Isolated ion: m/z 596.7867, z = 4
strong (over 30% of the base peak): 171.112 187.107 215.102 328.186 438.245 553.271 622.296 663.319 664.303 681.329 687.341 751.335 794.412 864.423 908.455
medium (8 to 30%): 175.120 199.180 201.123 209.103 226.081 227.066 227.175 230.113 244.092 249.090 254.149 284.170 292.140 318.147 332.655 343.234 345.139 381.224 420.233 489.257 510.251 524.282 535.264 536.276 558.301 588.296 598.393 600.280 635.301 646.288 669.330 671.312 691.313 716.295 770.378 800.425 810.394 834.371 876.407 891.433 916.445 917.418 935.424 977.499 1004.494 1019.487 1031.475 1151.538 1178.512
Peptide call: GLM[Oxidation]TTIHAYTQDQNLQDGPHK
Match confidence: almost certain, 99%
Close rivals: -
PTMs: oxidation on M3
Chemical formula: C101H158N30O35S
Error: -2.1 ppm
Share of listed intensity explained: 56%
Backbone bonds with an ion: 14 of 20
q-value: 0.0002
Precursor neutral mass: 2383.118 Da
Stretches of unproven order: G1-L2, A8-Y9, T10-Q11, D12-Q13, H20-K21
Fragment ions: 171.11 = b2, 209.10 = int HA, 230.11 = int TQ, 244.09 = int QD, 249.09 = int M[Oxidation]T, 254.15 = b3-CH4SO, 284.17 = y2, 292.14 = int GPH, 318.15 = b3, 332.66 = y6-NH3^2, 345.14 = int TQD, 381.22 = y3, 420.23 = y4-H2O, 438.25 = y4, 510.25 = y9-NH3^2, 535.26 = y5-H2O, 553.27 = y5, 622.30 = y16^3, 663.32 = y6-H2O, 664.30 = y6-NH3, 681.33 = y6, 770.38 = b7, 794.41 = y7, 876.41 = y15^2, 891.43 = y8-NH3, 908.46 = y8, 1004.49 = b9, 1019.49 = y9-NH3, 1151.54 = y10

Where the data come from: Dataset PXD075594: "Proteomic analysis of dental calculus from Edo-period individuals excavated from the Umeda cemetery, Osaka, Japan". Sample details: organism: Homo sapiens; material: dental calculus (archaeological). Digest: trypsin. Mass spectrometer Q Exactive Plus, fragmentation HCD.